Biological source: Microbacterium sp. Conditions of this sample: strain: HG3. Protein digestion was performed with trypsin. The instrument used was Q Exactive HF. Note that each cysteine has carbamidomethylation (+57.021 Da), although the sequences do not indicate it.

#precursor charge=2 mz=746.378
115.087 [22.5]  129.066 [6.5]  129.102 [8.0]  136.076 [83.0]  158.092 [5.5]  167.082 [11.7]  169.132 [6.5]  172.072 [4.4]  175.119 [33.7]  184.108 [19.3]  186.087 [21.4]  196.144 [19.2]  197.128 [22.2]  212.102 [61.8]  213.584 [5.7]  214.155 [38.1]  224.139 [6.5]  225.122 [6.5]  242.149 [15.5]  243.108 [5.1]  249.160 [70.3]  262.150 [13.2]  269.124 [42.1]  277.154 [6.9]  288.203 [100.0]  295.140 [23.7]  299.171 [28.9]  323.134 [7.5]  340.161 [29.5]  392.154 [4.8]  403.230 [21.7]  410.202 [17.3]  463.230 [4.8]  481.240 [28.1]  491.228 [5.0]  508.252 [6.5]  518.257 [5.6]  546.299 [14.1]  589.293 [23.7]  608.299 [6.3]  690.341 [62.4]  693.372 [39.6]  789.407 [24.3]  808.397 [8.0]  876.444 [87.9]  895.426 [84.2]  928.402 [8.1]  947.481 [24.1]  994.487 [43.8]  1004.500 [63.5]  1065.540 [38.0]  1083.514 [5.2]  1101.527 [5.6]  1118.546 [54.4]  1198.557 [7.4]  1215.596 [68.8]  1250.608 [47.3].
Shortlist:
1) YLPNGASVTADDLR [confident, 99%]
PTMs: none
Share of listed intensity explained: 59%
Order not shown by the fragments: Y1-L2
Ion assignments: GA internal at 129.066 | immonium Y at 136.076 | y1-17 at 158.092 | NG internal at 172.072 | y1 at 175.119 | PN-28 internal at 184.108 | PN internal at 212.102 | NGA internal at 243.108 | a2 at 249.160 | PNG internal at 269.124 | b2 at 277.154 | y2 at 288.203 | PNGA internal at 340.161 | y3 at 403.230 | y4 at 518.257 | y5 at 589.293 | y12^2 at 608.299 | y6 at 690.341 | y7 at 789.407 | y8 at 876.444 | y9 at 947.481 | y10 at 1004.500 | y11 at 1118.546 | y12 at 1215.596